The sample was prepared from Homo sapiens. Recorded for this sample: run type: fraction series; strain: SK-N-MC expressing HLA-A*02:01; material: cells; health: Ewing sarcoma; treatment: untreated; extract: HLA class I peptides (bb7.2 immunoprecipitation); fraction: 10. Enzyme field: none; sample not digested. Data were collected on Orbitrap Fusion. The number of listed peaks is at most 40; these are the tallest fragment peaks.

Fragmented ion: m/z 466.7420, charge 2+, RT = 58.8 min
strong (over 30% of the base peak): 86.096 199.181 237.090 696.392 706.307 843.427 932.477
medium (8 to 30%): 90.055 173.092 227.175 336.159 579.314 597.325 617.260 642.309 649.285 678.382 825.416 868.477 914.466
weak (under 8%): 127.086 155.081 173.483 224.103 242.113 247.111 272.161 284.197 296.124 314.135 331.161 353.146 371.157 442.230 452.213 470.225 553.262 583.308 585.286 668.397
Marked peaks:
| m/z | ion |
|---|---|
| 90.055 | y(1) +A |
| 237.090 | y(2) +M[Oxidation] |
| 336.159 | y(3) +V |
| 649.285 | y(6) +PSE |
| 706.307 | y(7) +G |
| 227.175 | b(2) +LL |
| 284.197 | b(3) +G |
| 597.325 | b(6) +PSE |
| 696.392 | b(7) +V |
| 843.427 | b(8) +M[Oxidation] |
| 173.092 | y(2)-CH4SO |
| 272.161 | y(3)-CH4SO |
| 585.286 | y(6)-CH4SO |
| 642.309 | y(7)-CH4SO |
| 579.314 | b(6)-H2O |
| 678.382 | b(7)-H2O |
| 825.416 | b(8)-H2O |
| 199.181 | a(2) |
| 668.397 | a(7) |
| 932.477 | p |
| 127.086 | GP-CO internal |
| 155.081 | GP internal |
| 224.103 | GPS-H2O internal |
| 242.113 | GPS internal |
| 247.111 | VM[Oxidation] internal |
| 296.124 | PSE-H2O internal |
| 314.135 | PSE internal |
| 371.157 | GPSE internal |
| 86.096 | L/I immonium |
ID: LLGPSEVM[Oxidation]A, probability 99%
Mods: oxidation on M8; Theoretical neutral mass: 931.4685 Da; Mass error: +1.0 ppm; Matched intensity: 88%; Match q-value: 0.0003; Protein: Tumor protein p53-inducible protein 13 (TP53I13, Q8NBR0); Protein positions: 19-27; Protein's organism: Homo sapiens; Stretches of unproven order: P4-E6